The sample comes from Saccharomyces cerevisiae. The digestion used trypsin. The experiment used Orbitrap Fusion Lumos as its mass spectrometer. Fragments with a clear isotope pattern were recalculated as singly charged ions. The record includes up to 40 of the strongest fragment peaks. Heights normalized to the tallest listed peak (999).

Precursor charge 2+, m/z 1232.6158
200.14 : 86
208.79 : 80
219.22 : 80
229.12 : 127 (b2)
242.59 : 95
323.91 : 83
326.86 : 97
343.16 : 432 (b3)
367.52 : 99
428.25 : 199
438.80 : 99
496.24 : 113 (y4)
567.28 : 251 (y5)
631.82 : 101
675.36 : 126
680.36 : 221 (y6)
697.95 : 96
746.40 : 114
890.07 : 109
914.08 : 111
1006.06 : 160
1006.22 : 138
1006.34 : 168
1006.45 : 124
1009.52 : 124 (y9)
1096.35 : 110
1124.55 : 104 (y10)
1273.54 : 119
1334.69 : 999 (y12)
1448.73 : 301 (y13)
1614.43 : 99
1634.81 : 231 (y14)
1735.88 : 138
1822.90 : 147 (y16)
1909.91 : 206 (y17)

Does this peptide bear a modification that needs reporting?
No, none.

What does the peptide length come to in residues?
22 amino acid residues.

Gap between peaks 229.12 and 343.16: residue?
Gap of 114.04 observed, consistent with residue mass 114.04 for asparagine (N).

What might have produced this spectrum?
* LDNIVSSTWNPLDESILAYGEK, 0.99

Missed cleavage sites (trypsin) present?
It has none.